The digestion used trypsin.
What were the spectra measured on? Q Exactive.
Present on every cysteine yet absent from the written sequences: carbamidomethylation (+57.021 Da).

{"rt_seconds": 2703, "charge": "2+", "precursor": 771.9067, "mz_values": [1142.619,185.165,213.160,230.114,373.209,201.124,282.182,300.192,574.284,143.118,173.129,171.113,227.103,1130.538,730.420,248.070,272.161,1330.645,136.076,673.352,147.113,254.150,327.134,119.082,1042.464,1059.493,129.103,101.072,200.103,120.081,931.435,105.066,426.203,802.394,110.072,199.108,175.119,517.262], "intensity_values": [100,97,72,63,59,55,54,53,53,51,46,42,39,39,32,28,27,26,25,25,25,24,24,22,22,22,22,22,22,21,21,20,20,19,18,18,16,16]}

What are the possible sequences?
VLSLAQEQ[Deamidated]VGGSPEK (confident, 99%)

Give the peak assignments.
101.072 -> immonium Q; 129.103 -> y1-H2O; 147.113 -> y1; 173.129 -> internal-LS-CO; 185.165 -> a2; 199.108 -> internal-PE-CO; 200.103 -> internal-AQ; 201.124 -> internal-LS; 213.160 -> b2; 227.103 -> internal-PE; 254.150 -> internal-SLA-H2O; 272.161 -> internal-SLA; 282.182 -> b3-H2O; 300.192 -> b3; 373.209 -> y3; 517.262 -> y5; 574.284 -> y6; 673.352 -> y7; 802.394 -> y8; 931.435 -> y9; 1042.464 -> y10-NH3; 1059.493 -> y10; 1130.538 -> y11; 1330.645 -> y13

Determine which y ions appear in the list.
y1, y3, y5, y6, y7, y8, y9, y10, y11 and y13.